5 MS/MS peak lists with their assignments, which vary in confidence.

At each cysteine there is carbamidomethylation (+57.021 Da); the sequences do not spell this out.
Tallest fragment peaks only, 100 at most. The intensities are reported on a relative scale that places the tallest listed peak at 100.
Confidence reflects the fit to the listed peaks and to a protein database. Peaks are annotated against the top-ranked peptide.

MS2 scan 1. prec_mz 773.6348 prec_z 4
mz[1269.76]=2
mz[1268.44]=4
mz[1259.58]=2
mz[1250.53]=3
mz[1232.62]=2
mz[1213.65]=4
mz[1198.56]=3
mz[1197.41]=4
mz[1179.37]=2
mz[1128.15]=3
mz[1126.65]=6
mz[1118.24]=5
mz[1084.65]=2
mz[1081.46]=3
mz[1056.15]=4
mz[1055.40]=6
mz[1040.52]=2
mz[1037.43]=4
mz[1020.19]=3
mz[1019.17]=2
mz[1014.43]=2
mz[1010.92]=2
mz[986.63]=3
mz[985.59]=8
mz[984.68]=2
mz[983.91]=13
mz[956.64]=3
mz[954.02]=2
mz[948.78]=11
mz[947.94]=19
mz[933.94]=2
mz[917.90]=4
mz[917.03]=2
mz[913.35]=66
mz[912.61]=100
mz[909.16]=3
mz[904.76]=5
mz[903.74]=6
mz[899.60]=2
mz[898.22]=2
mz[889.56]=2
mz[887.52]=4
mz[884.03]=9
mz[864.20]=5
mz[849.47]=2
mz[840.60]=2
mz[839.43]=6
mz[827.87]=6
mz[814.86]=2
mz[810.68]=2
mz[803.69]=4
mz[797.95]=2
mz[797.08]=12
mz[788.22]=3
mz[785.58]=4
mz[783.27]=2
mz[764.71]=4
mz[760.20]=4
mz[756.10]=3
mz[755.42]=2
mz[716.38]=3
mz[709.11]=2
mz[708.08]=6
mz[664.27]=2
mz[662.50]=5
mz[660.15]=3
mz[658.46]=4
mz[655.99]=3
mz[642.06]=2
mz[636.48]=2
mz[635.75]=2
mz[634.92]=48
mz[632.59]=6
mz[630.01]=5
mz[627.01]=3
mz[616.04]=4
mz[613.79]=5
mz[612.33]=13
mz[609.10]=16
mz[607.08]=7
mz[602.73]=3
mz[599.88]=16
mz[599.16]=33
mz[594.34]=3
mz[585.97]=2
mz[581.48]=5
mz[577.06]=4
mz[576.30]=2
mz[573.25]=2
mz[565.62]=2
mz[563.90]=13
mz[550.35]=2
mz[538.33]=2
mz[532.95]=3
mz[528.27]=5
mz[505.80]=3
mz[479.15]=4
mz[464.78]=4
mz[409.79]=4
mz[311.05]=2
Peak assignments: 563.90 b13++, 594.34 y6-H2O, 599.16 b14++, 609.10 y19+++, 612.33 y6, 634.92 b15++, 797.08 b18++, 839.43 y9, 840.60 y9 M+1, 912.61 y19++, 917.03 b22-H3PO4++, 947.94 y20++, 983.91 y21++, 1055.40 b12, 1197.41 b14, 1198.56 b14 M+1, 1268.44 b15
Peptide: AGS[Phospho]ATSSLDGGAAAAPARPSGPPPQVGAPLGTPK (confidence 0.25); alternatively AGSATS[Phospho]SLDGGAAAAPARPSGPPPQVGAPLGTPK (confidence 0.25); alternatively AGSAT[Phospho]SSLDGGAAAAPARPSGPPPQVGAPLGTPK (confidence 0.20); alternatively AGSATSS[Phospho]LDGGAAAAPARPSGPPPQVGAPLGTPK (confidence 0.15)
Localization is not certain.

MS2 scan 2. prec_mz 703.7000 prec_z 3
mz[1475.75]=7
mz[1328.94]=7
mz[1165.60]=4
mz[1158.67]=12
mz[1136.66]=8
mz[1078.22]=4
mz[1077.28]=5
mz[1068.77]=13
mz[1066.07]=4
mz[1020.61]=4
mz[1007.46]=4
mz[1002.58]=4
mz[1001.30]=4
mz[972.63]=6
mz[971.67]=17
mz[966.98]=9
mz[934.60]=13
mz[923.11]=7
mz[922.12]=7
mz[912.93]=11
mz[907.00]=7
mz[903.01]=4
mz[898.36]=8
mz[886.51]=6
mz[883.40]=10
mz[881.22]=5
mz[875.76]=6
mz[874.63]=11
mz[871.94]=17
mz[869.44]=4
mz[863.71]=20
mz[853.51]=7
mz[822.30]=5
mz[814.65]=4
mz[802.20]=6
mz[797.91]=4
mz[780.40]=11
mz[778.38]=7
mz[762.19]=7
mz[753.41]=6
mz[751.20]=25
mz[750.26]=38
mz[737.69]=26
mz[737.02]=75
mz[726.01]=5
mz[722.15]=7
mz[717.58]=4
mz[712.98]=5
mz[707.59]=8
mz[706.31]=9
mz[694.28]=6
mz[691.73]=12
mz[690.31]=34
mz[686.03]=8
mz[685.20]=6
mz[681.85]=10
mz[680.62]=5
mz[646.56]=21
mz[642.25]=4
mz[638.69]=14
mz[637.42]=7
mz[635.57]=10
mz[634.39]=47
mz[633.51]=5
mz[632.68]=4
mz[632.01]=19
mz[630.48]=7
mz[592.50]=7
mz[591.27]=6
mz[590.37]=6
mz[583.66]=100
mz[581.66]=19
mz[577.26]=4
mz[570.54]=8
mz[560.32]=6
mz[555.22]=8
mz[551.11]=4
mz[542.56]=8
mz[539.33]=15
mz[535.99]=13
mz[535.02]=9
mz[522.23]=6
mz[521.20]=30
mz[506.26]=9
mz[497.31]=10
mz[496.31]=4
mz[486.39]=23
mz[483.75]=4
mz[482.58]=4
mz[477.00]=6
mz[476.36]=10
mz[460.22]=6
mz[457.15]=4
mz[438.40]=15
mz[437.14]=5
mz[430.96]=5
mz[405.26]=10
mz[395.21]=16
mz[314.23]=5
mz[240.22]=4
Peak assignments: 486.39 y9++, 496.31 y4, 535.02 y10++, 539.33 b6-H3PO4, 583.66 y11++, 632.01 y12++, 637.42 b6, 680.62 y13++, 706.31 y6, 737.02 y14++, 750.26 b7, 863.71 y17++, 874.63 y8, 875.76 y8 M+1, 971.67 y9, 972.63 y9 M+1, 1068.77 y10
Peptide: T[Phospho]SDPGVLPPPPPPAPLLHAR (confidence 0.65); alternatively TS[Phospho]DPGVLPPPPPPAPLLHAR (confidence 0.35)
Localization is not certain.

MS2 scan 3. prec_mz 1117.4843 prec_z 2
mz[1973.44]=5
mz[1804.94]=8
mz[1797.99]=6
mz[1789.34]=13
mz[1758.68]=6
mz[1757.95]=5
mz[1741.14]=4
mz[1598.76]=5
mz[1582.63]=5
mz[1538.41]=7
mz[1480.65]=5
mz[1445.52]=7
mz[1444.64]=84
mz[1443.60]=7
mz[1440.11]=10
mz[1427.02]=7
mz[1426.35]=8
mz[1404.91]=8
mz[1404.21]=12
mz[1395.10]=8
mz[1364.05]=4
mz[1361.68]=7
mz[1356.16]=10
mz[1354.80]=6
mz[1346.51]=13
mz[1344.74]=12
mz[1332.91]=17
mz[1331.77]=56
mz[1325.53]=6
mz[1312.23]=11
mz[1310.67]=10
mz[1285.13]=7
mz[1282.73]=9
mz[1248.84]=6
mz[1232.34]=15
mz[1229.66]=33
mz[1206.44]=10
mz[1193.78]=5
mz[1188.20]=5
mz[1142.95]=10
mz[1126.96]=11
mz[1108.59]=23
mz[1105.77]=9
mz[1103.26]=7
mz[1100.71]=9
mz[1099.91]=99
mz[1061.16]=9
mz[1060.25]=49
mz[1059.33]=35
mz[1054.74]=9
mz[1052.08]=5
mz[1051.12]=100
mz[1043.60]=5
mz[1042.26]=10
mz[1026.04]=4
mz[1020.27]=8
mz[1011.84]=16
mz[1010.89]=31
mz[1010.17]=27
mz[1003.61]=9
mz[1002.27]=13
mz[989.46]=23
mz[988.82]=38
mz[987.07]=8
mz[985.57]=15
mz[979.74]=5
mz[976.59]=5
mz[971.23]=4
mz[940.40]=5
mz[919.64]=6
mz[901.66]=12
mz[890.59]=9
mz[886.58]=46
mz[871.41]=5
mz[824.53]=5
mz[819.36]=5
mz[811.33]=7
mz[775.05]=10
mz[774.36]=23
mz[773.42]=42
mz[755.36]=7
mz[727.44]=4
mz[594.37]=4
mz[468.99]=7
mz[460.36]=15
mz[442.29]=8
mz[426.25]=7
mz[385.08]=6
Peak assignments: 442.29 y4-H2O, 460.36 y4, 755.36 y7-H2O, 773.42 y7, 774.36 y7 M+1, 886.58 y8, 919.64 y16++, 985.57 y9, 1108.59 parent-H2O++, 1229.66 y11, 1232.34 b10-NH3, 1344.74 y12, 1443.60 b12-H2O, 1444.64 b12-NH3, 1445.52 b12-NH3 M+1
Peptide: QTS[Phospho]RAS[Phospho]VDDEVLPTDEIAK (confidence 0.40); alternatively QT[Phospho]S[Phospho]RASVDDEVLPTDEIAK (confidence 0.30); alternatively QT[Phospho]SRAS[Phospho]VDDEVLPTDEIAK (confidence 0.20)
Localization is not certain.

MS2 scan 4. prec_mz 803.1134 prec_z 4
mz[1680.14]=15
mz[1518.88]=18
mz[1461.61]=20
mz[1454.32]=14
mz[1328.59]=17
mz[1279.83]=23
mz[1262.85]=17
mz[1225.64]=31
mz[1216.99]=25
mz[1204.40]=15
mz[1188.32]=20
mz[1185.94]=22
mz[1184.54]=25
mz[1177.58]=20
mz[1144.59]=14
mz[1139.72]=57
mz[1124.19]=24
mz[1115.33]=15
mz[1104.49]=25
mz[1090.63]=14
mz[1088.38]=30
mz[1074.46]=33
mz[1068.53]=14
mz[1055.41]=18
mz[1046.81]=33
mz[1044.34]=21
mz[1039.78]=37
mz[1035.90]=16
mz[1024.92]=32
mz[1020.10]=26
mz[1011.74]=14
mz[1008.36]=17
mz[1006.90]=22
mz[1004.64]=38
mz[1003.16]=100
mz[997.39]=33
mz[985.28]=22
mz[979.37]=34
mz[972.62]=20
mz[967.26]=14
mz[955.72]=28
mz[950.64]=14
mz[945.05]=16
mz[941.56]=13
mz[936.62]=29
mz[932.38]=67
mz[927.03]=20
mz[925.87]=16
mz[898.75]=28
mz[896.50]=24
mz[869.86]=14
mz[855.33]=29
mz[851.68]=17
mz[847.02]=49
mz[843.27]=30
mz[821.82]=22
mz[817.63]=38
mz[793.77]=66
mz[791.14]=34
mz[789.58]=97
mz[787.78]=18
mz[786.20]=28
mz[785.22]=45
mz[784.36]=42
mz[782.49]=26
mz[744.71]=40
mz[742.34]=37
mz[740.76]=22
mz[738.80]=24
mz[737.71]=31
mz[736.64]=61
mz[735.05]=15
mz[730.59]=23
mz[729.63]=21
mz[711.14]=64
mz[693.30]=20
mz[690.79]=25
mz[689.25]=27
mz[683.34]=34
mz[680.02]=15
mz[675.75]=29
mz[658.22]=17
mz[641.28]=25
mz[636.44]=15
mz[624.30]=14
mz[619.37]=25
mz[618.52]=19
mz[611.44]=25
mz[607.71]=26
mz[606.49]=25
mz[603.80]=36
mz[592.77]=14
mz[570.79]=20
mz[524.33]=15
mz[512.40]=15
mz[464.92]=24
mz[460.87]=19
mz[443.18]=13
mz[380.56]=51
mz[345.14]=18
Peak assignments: 345.14 b8++, 380.56 b9++, 464.92 b11++, 689.25 b8, 742.34 b9-H2O, 789.58 b18++, 847.02 b19++, 925.87 b21++, 932.38 y10, 997.39 b12-H3PO4, 1011.74 b24++, 1039.78 b25++, 1068.53 b26++, 1074.46 y12, 1090.63 b28-H3PO4++, 1104.49 b27++, 1139.72 b28++, 1188.32 y14 or b29++, 1518.88 b37-H3PO4++
Peptide: HVAAPAAAAPAS[Phospho]PTAAAADGTGGGGGAAPM[Oxidation]AVDGAAQG (confidence 0.85)
Elemental formula: C129H206N41O51PS
Explained intensity: 24%

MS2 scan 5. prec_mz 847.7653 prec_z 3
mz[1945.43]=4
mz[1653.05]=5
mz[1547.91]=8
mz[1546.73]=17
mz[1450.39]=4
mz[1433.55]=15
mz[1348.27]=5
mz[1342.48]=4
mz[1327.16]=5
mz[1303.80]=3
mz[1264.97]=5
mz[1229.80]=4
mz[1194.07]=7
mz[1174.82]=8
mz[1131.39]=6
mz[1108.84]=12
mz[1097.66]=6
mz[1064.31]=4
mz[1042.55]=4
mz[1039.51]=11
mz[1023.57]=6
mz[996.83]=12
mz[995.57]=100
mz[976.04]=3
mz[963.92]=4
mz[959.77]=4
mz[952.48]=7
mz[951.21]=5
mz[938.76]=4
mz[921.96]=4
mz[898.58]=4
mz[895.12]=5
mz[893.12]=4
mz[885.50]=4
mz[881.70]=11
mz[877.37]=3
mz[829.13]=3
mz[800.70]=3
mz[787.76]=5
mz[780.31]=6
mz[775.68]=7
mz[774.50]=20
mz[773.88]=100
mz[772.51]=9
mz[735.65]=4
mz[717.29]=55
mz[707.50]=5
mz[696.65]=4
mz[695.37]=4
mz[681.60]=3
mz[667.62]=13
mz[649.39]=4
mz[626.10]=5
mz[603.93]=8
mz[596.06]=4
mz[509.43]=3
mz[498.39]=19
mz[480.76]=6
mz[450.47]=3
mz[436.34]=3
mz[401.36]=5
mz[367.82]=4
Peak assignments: 401.36 y9++, 498.39 y11++ or b6-H3PO4, 603.93 b14++, 649.39 b7-H2O, 717.29 b17++, 773.88 b18++, 780.31 b8, 881.70 y21++, 898.58 y10, 976.04 b22++, 995.57 y11, 1064.31 b12, 1108.84 y12, 1433.55 b17, 1546.73 b18, 1547.91 b18 M+1
Peptide: TNS[Phospho]AAAALAAAAAAAGVLPPPLGASGGSR (confidence 0.50); alternatively T[Phospho]NSAAAALAAAAAAAGVLPPPLGASGGSR (confidence 0.40)
Localization is not certain.

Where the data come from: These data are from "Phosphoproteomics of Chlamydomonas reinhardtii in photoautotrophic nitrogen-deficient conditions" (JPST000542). Protease: trypsin. Measured on LTQ Orbitrap. Fragment masses are of low resolution, good to about 0.5 m/z.